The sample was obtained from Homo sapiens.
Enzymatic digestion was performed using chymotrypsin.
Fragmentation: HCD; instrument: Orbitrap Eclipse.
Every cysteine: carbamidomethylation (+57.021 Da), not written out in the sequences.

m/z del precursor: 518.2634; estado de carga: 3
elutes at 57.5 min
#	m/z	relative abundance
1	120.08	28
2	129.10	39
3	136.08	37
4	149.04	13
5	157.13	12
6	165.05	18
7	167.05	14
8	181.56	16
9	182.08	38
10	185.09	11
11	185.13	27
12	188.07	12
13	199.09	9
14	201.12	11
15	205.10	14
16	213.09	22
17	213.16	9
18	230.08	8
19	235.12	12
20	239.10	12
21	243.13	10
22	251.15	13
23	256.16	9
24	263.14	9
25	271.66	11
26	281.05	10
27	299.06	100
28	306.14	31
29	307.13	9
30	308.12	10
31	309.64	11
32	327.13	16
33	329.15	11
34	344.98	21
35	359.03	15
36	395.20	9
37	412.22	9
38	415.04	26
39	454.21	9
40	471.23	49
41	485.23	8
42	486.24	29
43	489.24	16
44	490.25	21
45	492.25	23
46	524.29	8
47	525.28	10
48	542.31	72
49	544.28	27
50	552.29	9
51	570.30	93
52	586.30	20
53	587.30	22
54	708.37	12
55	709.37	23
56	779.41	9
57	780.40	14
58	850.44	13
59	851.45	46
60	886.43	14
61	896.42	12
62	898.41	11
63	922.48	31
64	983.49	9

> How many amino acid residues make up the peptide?
Residue count: 13.

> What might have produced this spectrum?
QREGVPDNIKSFY
P(correct): 0.99
Alternative assignments: none

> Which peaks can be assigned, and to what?
- immonium F, 120.08
- immonium Y, 136.08
- y1, 182.08
- internal PDN, 327.13
- y2, 329.15
- b4-NH3, 454.21
- b4, 471.23
- y8++, 492.25
- a5, 542.31
- y4, 544.28
- b5-H2O, 552.29
- b5, 570.30
- y7, 886.43
- b8, 896.42
- y8, 983.49

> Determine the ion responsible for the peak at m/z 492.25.
Ion: y8++. m/z: 492.25. Corresponds to the last 8 residues (PDNIKSFY), charge 2+.